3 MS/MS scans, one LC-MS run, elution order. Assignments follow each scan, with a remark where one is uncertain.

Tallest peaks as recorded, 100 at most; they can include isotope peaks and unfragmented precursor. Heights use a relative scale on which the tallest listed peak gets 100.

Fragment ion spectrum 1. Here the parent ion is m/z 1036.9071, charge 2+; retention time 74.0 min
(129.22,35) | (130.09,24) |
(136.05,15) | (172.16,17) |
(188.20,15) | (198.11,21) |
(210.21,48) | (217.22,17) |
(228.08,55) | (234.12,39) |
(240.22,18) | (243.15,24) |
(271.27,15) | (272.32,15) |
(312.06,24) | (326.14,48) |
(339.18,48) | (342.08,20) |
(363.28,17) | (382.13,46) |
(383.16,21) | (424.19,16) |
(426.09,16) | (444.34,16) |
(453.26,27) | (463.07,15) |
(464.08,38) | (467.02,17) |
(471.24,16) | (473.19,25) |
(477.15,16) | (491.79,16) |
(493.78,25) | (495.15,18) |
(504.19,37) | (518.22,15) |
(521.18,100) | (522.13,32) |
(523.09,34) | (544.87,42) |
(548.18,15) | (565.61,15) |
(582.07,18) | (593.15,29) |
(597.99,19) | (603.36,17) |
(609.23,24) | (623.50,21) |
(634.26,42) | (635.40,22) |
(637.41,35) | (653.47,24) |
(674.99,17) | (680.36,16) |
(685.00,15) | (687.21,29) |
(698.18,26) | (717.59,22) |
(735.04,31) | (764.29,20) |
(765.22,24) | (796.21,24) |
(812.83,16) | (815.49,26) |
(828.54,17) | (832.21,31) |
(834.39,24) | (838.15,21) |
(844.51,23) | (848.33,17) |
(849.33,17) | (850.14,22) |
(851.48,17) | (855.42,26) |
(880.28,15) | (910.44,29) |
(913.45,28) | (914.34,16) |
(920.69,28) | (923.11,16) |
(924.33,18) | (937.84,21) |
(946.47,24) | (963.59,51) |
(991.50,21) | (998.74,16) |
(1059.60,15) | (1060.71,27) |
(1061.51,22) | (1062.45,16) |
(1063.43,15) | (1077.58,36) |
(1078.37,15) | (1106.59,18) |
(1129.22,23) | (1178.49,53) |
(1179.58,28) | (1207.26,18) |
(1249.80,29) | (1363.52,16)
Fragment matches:
y2 +SK	234.12
y3 +E	363.28
y4 +T	464.08
y5 +G	521.18
y6 +L	634.26
y7 +T	735.04
y9 +NN	963.59
y10 +N	1077.58
y11 +T	1178.49
y13 +NA	1363.52
b3-H2O	228.08
b8-H3PO4	796.21
y5 isotope	522.13
y6 isotope	635.40
y11 isotope	1179.58
Top candidate: SSAES[Phospho]S[Phospho]NATNNNTLGTESK at M+1
Assignment confidence: 0.50
Could also be: SS[Phospho]AES[Phospho]SNATNNNTLGTESK at M+1 - 0.15; SS[Phospho]AESS[Phospho]NATNNNTLGTESK at M+1 - 0.10; S[Phospho]SAESS[Phospho]NATNNNTLGTESK at M+1 - 0.10
The site of the modification is ambiguous.

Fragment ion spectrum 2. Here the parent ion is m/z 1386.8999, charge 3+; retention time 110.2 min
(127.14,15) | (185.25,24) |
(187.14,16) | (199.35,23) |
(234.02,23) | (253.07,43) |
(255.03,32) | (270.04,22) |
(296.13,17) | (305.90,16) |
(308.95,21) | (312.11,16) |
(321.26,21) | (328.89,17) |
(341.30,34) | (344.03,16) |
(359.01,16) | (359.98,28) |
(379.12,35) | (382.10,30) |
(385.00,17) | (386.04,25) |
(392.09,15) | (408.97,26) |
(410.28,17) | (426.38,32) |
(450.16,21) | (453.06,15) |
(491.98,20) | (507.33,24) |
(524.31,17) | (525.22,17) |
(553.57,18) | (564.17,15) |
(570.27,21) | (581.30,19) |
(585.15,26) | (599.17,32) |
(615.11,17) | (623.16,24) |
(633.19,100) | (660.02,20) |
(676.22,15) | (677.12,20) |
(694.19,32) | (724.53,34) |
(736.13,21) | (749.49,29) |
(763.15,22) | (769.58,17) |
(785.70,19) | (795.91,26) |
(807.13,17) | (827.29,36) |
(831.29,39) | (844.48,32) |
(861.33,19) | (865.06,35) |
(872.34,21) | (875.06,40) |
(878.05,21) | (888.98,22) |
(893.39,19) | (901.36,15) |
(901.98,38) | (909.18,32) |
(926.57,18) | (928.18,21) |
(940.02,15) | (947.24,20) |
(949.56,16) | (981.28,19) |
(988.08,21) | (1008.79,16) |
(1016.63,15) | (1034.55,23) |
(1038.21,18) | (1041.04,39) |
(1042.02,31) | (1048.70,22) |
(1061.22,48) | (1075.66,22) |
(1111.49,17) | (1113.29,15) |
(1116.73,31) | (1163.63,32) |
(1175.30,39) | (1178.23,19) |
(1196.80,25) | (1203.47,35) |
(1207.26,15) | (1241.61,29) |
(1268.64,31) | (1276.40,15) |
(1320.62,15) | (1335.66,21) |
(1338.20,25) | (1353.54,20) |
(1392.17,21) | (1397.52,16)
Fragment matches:
y2 +SK	234.02
y6	633.19
y8 +LD	861.33
y11 +AEN	1175.30
b2 +DH	253.07
b2++	127.14
b3 +E	382.10
b4 +A	453.06
b6 +AV	623.16
b6++	312.11
b7 +A	694.19
b10 +S[Phospho]VT	1061.22
b12 +AA	1203.47
y3-H2O	344.03
b7-H2O	676.22
b8-H3PO4	763.15
b17-H3PO4++	831.29
Top candidate: DHEAAVAS[Phospho]VTAADNDDPM[Oxidation]DIDDTDADTDAENLDPSSQSK at M+1
Assignment confidence: 0.60
Could also be: DHEAAVASVT[Phospho]AADNDDPM[Oxidation]DIDDTDADTDAENLDPSSQSK at M+1 - 0.10
The site of the modification is ambiguous.

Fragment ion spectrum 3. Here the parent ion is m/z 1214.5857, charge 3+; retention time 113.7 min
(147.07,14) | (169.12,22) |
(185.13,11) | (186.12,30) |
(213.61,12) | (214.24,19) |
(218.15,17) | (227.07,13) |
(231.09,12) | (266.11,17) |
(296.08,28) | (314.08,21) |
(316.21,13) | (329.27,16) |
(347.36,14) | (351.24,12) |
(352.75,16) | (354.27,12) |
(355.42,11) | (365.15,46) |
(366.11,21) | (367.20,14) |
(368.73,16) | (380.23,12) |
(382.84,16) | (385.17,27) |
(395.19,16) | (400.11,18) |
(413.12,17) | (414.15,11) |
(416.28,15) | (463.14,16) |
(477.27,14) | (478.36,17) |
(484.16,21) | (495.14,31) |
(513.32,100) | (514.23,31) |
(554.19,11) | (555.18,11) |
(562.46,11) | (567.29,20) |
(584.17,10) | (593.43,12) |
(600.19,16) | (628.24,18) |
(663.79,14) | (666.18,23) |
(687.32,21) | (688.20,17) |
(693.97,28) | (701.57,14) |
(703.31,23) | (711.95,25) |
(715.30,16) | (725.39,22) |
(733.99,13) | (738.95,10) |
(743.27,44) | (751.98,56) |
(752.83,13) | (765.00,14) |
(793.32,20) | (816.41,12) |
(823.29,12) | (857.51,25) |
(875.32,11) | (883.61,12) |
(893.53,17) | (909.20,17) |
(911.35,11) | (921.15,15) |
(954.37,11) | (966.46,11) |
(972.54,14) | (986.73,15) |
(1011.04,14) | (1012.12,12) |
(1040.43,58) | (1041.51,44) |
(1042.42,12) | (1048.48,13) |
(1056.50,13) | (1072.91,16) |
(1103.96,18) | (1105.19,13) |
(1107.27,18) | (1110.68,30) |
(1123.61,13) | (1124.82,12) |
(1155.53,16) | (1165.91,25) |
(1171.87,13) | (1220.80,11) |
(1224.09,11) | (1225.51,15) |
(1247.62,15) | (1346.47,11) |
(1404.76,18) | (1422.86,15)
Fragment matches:
y1 +K	147.07
y2 +A	218.15
y4 +PT	416.28
y5 +P	513.32
y6 +S	600.19
y7 +S	687.32
y10 +PQQ	1040.43
y14++	751.98
b2 +NV	214.24
b3 +D	329.27
b4 +A	400.11
b10-H2O	966.46
a2	186.12
y11-H3PO4 or y21-H2O++	1123.61
y14-H3PO4 or b27-H2O++	1404.76
y5 isotope	514.23
y10 isotope	1041.51
Top candidate: NVDAPVTADTPPAQTFTPSEVPPST[Phospho]PQQSSPPTAK at M+1
Assignment confidence: 0.65
Could also be: NVDAPVTADT[Phospho]PPAQTFTPSEVPPSTPQQSSPPTAK at M+1 - 0.10; NVDAPVTADTPPAQTFT[Phospho]PSEVPPSTPQQSSPPTAK at M+1 - 0.05
The site of the modification is ambiguous.

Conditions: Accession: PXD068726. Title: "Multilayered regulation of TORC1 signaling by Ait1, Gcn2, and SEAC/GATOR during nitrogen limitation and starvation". The sample is from Saccharomyces cerevisiae. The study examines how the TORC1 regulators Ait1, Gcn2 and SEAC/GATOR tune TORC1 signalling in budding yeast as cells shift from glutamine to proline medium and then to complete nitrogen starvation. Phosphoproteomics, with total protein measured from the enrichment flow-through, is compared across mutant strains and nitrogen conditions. Enzymatic digestion was performed using trypsin. Acquired on Orbitrap Fusion Lumos. Fragment m/z values are accurate only to about 0.5.